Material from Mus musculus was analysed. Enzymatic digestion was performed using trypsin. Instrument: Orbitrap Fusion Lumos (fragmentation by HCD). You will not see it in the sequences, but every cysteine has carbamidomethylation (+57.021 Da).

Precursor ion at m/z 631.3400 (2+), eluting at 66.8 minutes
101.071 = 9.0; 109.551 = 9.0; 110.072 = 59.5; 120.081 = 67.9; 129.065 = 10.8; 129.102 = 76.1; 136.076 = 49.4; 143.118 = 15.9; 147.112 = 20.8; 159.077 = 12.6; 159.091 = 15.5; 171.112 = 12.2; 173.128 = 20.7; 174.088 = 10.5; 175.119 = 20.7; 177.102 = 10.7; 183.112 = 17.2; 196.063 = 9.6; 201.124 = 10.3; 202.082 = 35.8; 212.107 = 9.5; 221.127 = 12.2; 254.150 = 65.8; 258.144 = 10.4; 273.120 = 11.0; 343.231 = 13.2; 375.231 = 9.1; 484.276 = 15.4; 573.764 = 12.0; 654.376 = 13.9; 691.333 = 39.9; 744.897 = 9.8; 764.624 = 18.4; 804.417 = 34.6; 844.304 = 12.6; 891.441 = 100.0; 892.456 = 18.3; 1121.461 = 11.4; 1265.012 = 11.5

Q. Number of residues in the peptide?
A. It has 12 residues.

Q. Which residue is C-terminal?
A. R = arginine.

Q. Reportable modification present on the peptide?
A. No, none to report.

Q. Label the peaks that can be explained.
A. 891.441 y8; 254.150 b3-H2O; 691.333 y6; 804.417 y7; 175.119 y1; 173.128 a2; 183.112 b2-H2O; 258.144 internal-SAV; 201.124 b2; 375.231 y3

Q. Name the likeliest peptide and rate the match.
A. LSAVSLSNDTVR
Estimated confidence: 0.99

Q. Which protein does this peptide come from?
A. SCAN domain containing 3 (Zbed5, B2RPU8), residues 297 to 308.

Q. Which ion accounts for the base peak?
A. mz=891.441; ion=y8; description=the last 8 residues (SLSNDTVR), charge 1+